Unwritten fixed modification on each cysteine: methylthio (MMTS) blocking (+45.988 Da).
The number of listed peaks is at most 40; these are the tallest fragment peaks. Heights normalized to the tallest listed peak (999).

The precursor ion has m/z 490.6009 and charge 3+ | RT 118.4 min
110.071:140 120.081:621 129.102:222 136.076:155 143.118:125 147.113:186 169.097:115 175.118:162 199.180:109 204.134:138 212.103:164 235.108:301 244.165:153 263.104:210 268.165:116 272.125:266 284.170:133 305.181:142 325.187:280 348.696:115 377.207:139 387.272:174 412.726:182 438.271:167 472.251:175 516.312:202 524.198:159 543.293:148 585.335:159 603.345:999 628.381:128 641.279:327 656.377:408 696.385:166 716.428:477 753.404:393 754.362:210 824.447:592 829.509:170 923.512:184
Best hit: EEDPAVLISEVLR, secure
Modified residues: none
Chemical formula: C64H108N16O23
Mass error: +2.4 ppm
Backbone bonds with an ion: 6 of 12
Precursor neutral mass: 1468.781 Da
What each peak is: 175.12: y1, 268.17: int PAV, 387.27: y3, 516.31: y4, 524.20: b5-18, 585.34: y5-18, 603.35: y5, 641.28: b6, 716.43: y6, 754.36: b7, 829.51: y7

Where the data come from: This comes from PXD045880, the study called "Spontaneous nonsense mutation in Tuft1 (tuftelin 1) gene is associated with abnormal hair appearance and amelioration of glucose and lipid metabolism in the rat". The sample material stems from Rattus norvegicus. Conditions of this sample: strain: BXH6 recombinant inbred; material: liver; genotype: Tuft1 nonsense mutant. The digest was prepared with trypsin. Instrument and fragmentation method: Orbitrap Exploris 480, HCD.